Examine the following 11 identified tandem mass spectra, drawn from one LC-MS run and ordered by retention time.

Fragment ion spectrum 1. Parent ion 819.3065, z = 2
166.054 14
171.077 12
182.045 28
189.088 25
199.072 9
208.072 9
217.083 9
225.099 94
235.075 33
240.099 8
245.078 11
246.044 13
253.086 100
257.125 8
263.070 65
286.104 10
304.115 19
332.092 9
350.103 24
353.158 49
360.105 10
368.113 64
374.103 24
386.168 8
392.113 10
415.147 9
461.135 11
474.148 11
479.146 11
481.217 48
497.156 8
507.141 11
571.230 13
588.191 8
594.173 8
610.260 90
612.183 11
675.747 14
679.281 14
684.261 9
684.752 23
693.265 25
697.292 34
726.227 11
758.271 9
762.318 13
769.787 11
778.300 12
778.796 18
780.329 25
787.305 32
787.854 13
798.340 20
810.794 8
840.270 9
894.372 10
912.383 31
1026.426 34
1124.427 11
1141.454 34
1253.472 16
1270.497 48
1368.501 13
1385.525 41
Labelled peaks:
189.088	y2-CH4SO
199.072	ES-H2O internal
217.083	ES internal
225.099	b2
235.075	y2-H2O
245.078	DE internal
253.086	y2
257.125	QQ internal
263.070	DM[Oxidation] internal
304.115	y3-CH4SO
350.103	y3-H2O
353.158	b3
360.105	DED internal
368.113	y3
374.103	EDM[Oxidation]-H2O internal
386.168	QQE internal
392.113	EDM[Oxidation] internal
474.148	NDED internal
479.146	y4-H2O
481.217	b4
497.156	y4
507.141	DEDM[Oxidation] internal
571.230	b10 2+
594.173	y5-H2O
610.260	b5
612.183	y5
679.281	b6-H2O
684.261	b12-H2O 2+
684.752	b12-NH3 2+
693.265	b12 2+
697.292	b6
726.227	y6
758.271	b13-NH3 2+
780.329	b7-H2O
787.305	parent-CH4SO 2+
798.340	b7
810.794	parent-NH3 2+
840.270	y7
894.372	b8-H2O
912.383	b8
1026.426	b9
1124.427	b10-NH3
1141.454	b10
1253.472	b11-NH3
1270.497	b11
1368.501	b12-NH3
1385.525	b12
Rank 1: SHQQESTNNDEDM[Oxidation]S (confident)
Precursor error: +4.7 ppm; Protein: Proenkephalin-A (Penk, P22005); Organism: Mus musculus

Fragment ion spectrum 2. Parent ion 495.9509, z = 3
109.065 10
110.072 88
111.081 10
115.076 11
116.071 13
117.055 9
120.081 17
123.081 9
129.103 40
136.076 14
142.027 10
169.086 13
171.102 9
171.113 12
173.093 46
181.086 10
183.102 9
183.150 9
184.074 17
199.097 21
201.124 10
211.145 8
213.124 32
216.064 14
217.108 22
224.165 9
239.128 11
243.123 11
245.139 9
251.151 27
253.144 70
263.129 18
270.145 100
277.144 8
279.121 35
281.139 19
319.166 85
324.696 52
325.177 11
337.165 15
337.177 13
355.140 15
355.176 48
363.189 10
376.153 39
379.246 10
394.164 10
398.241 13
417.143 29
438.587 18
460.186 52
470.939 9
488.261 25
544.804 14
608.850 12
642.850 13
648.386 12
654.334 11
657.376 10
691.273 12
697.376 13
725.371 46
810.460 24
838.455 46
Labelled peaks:
110.072	immonium H
173.093	y2
270.145	y3
324.696	y6 2+
363.189	b8 2+
379.246	HLK internal
398.241	y4
488.261	b10 2+
544.804	b11 2+
608.850	b12 2+
648.386	y6
654.334	b7
657.376	b13 2+
697.376	a8
725.371	b8
810.460	a9
838.455	b9
Rank 1: AARPNSGAIHLKPPG (confident)
Precursor error: +6.5 ppm; Protein: PHD finger protein 24 (Phf24, Q80TL4); Organism: Mus musculus

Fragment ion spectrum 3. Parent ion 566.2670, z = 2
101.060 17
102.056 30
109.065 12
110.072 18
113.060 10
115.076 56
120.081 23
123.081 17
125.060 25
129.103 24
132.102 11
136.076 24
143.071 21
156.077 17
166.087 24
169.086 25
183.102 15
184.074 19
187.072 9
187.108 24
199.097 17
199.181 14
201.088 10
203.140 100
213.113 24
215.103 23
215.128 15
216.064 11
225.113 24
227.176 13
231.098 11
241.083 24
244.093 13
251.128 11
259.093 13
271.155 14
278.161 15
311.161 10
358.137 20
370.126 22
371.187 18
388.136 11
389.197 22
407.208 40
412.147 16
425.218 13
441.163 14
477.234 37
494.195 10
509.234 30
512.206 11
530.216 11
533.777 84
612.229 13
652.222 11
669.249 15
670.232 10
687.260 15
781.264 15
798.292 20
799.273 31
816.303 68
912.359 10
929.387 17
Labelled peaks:
102.056	a1
203.140	y2
231.098	a2
241.083	b2-H2O
244.093	GGE internal
259.093	b2
358.137	NGGE internal
370.126	b3-H2O
388.136	b3
441.163	b4-H2O
612.229	b6-H2O
669.249	b7-H2O
670.232	b7-NH3
687.260	b7
798.292	b8-H2O
799.273	b8-NH3
816.303	b8
912.359	b9-NH3
929.387	b9
Rank 1: EEEANGGEILA (confident)
Precursor error: +9.1 ppm; Protein: Proenkephalin-A (Penk, P22005); Organism: Mus musculus

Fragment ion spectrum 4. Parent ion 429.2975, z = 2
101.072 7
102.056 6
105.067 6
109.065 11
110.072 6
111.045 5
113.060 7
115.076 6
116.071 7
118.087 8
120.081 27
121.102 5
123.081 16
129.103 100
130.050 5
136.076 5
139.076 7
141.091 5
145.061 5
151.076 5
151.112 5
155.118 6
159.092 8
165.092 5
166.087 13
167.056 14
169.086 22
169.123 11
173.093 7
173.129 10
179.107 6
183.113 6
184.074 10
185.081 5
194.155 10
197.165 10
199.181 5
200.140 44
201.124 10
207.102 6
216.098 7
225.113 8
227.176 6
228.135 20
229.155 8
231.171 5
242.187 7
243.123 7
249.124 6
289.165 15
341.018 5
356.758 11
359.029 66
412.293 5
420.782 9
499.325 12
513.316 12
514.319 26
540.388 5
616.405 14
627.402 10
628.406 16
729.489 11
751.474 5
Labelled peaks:
118.087	y1
231.171	y2
242.187	b2
412.293	b4
420.782	parent-NH3 2+
540.388	b5
616.405	y6
729.489	y7
Rank 1: KLGLKSLV (probable)
Precursor error: +6.8 ppm

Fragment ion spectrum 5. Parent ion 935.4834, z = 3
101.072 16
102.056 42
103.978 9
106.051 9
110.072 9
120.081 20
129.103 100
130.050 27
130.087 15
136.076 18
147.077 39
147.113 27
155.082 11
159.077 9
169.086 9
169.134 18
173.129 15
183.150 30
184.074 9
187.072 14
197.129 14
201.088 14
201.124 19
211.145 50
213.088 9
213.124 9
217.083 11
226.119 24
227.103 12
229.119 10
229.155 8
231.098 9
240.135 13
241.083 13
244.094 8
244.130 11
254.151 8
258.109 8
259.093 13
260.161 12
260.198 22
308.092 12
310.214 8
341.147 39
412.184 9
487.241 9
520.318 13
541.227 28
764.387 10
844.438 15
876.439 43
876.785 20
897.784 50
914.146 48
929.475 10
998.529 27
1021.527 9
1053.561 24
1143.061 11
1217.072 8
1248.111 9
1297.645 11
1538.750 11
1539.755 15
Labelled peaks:
101.072	immonium Q
102.056	immonium E
129.103	y1-H2O
130.087	y1-NH3
136.076	immonium Y
147.113	y1
183.150	a2
211.145	b2
226.119	VGS-H2O internal
244.130	VGS internal
254.151	PVG internal
260.198	y2
310.214	b3
520.318	y4
764.387	y6
844.438	y14-CH4SO 2+
876.439	y14 2+
897.784	y23 3+
914.146	parent-CH4SO 3+
929.475	parent-H2O 3+
1053.561	b10
1143.061	b20 2+
1248.111	y21 2+
1297.645	y22 2+
Rank 1: IPVGSLKNEDTPNRQYLDEDM[Oxidation]LLK (probable)
Precursor error: +7.9 ppm; Protein: Secretogranin-2 (Scg2, Q03517); Organism: Mus musculus

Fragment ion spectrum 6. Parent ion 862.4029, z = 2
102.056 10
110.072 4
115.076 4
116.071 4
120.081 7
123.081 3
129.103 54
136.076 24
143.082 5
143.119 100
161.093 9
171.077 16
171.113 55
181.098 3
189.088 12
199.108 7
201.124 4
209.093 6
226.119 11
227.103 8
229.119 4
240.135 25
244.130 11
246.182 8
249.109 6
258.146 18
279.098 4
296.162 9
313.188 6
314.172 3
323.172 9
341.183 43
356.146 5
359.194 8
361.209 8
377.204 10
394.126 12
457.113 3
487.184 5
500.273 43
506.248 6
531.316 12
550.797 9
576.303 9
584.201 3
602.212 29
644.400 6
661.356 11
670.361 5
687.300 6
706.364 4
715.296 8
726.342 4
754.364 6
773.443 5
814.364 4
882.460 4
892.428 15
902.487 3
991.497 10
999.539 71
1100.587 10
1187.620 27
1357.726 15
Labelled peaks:
102.056	a1
136.076	immonium Y
199.108	a2
209.093	b2-H2O
227.103	b2
249.109	y2
359.194	y3-H2O
377.204	y3
487.184	b4-H2O
506.248	y4
602.212	b5-H2O
706.364	y6
715.296	b6-H2O
814.364	b7-H2O
892.428	y8
991.497	y9
Rank 1: EPYDDIVGETVEKTE (confident)
Precursor error: +4.4 ppm; Protein: Microtubule-associated protein 4 (Map4, P27546); Organism: Mus musculus

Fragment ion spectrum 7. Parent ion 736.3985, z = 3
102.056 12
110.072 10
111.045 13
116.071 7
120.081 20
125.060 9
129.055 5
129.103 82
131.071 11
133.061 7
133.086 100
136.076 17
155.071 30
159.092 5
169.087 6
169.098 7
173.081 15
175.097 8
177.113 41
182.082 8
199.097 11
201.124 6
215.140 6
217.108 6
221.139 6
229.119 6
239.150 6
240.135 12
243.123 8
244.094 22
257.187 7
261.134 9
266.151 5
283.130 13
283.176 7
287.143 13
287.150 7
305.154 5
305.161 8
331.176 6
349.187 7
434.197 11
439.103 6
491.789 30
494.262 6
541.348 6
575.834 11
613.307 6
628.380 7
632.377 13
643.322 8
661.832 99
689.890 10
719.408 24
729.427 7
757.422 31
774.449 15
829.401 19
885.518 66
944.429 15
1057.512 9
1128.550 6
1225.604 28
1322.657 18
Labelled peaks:
102.056	immonium E
136.076	immonium Y
159.092	immonium W
266.151	PPA internal
491.789	b9 2+
494.262	PPAID internal
541.348	b5
575.834	b11 2+
613.307	y10 2+
628.380	b6
632.377	b12 2+
643.322	y5
661.832	y11 2+
689.890	b13 2+
729.427	a7
757.422	b7
829.401	y6
885.518	b8
944.429	y7
1057.512	y8
1128.550	y9
1225.604	y10
1322.657	y11
Rank 1: RLASLSEKPPAIDWAYYRA (confident)
Precursor error: +9.1 ppm; Protein: ATP synthase peripheral stalk subunit d, mitochondrial (Atp5pd, Q9DCX2); Organism: Mus musculus

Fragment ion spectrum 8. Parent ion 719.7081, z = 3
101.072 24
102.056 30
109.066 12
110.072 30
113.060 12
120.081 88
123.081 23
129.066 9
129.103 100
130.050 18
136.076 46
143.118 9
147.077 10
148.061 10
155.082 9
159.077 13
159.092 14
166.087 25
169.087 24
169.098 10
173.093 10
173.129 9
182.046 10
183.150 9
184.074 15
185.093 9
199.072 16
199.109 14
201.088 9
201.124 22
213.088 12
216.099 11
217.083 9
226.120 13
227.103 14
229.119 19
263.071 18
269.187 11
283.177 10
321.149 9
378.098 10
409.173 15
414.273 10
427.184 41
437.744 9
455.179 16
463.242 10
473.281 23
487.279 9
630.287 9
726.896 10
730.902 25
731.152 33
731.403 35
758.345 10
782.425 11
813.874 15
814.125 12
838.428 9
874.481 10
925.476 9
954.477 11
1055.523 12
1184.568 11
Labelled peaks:
102.056	immonium E
120.081	immonium F
166.087	y1
437.744	b7 2+
487.279	b8 2+
782.425	y6
874.481	b7
954.477	y8
1055.523	y9
1184.568	y10
Rank 1: VRKLDDFVETGDIRTM[Oxidation]VF (probable)
Precursor error: +4.1 ppm; Protein: Lysosome membrane protein 2 (Scarb2, O35114); Organism: Mus musculus

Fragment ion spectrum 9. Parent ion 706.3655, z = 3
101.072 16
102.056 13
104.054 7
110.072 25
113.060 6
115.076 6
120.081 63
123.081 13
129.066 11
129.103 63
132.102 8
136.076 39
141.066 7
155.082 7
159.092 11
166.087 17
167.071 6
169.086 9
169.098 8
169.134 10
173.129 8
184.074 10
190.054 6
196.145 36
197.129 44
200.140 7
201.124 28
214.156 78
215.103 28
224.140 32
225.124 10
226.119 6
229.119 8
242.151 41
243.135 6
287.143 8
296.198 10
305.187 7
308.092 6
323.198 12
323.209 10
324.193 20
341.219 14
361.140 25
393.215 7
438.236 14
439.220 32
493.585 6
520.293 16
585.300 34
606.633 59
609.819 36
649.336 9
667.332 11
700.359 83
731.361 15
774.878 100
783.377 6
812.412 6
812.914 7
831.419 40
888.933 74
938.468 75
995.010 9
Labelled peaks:
101.072	a1
102.056	immonium E
104.054	immonium M
132.102	y1
173.129	IS-CO internal
201.124	IS internal
214.156	a2
215.103	VD internal
224.140	b2-H2O
225.124	b2-NH3
229.119	DI internal
242.151	b2
323.209	b3-H2O
324.193	b3-NH3
341.219	b3
438.236	b4-H2O
439.220	b4-NH3
520.293	y4
609.819	y10 2+
649.336	y5
667.332	y11 2+
700.359	parent-H2O 3+
731.361	y12 2+
774.878	y13 2+
831.419	y14 2+
888.933	y15 2+
938.468	y16 2+
995.010	y17 2+
Rank 1: QLVDISQDNALRDEMRTL (confident)
Precursor error: +7.7 ppm; Protein: SH3 domain-binding glutamic acid-rich-like protein 3 (Sh3bgrl3, Q91VW3); Organism: Mus musculus

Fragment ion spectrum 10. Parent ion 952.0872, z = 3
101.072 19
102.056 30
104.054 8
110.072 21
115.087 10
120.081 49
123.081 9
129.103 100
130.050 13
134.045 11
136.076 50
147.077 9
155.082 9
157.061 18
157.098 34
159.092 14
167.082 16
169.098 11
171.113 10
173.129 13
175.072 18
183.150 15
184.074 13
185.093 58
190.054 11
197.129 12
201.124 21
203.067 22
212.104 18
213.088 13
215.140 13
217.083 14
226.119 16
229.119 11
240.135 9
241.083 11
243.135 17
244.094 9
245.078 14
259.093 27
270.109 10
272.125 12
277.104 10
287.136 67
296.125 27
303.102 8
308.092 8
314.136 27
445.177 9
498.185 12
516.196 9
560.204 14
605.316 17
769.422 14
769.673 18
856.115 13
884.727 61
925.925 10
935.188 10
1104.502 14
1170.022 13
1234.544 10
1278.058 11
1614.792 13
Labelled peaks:
102.056	immonium E
104.054	immonium M
130.050	y1-H2O
136.076	immonium Y
175.072	a2
203.067	b2
259.093	y2-H2O
272.125	a3
277.104	y2
296.125	PSE-H2O internal
314.136	PSE internal
445.177	PSEM internal
498.185	b5-H2O
516.196	b5
560.204	PSEMD internal
605.316	y5
884.727	y22 3+
925.925	y15 2+
1104.502	y18 2+
1170.022	y19 2+
1234.544	y20 2+
1278.058	y21 2+
Rank 1: SDPSEMDELM[Oxidation]SEEAYEKYVKSIEE (probable)
Precursor error: +10.6 ppm; Protein: Glycine cleavage system H protein, mitochondrial (Gcsh, Q91WK5); Organism: Mus musculus

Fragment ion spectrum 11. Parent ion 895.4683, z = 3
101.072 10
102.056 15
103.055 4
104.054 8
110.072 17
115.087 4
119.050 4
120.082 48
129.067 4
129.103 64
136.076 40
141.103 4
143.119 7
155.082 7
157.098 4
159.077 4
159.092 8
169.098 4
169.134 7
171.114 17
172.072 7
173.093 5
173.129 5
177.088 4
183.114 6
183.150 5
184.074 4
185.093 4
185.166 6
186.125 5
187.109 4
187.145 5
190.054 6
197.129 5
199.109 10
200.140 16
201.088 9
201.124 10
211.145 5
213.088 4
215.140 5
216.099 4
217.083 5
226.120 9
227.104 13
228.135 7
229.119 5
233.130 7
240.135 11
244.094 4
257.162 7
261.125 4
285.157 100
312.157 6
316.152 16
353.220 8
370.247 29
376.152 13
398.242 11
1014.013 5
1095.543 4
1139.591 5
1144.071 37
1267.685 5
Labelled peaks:
102.056	immonium E
120.082	immonium F
136.076	immonium Y
143.119	a2
159.077	y2-H2O
171.114	b2
172.072	GN internal
173.129	VT-CO internal
177.088	y2
183.114	VT-H2O internal
183.150	LP-CO internal
200.140	NL-CO internal
201.124	VT internal
211.145	LP internal
228.135	NL internal
233.130	PY-CO internal
257.162	a3
261.125	PY internal
285.157	b3
316.152	DVT internal
370.247	a4
376.152	PYD internal
398.242	b4
1014.013	y18 2+
1095.543	y19 2+
1139.591	y10
1144.071	y20 2+
1267.685	y11
Rank 1: LGNLPYDVTEDSIKDFFRGLNISA (probable)
Precursor error: +12.6 ppm; Protein: Eukaryotic translation initiation factor 4B (Eif4b, Q8BGD9); Organism: Mus musculus

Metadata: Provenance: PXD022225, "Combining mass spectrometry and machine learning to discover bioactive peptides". The origin of the sample is Mus musculus. Peptidome map of seven metabolically active mouse tissues (liver, muscle, ileum, brain, pancreas, epididymal and subcutaneous fat) from four diabetes-research mouse groups: leptin receptor-deficient db/db versus db/+ on C57BL/KS, and C57BL/6J on low-fat versus high-fat diet, with 12 animals per group. The data were used to train a machine learning model that ranks candidate bioactive peptides, some of which were then tested for function. Heat-stabilized tissue extracted with 0.5% acetic acid or 6 M urea, 10 kDa MWCO filtration, C8 StageTips, no reduction/alkylation; nano-LC C18 160 min gradient on Q Exactive/QE HF, top6 HCD DDA. Conditions of this sample: material: brain; strain: C57BL/KS; genotype: Lepr db/+; health: lean control; time: age 15 weeks. Digestion enzyme: none used. The fragmentation method was HCD.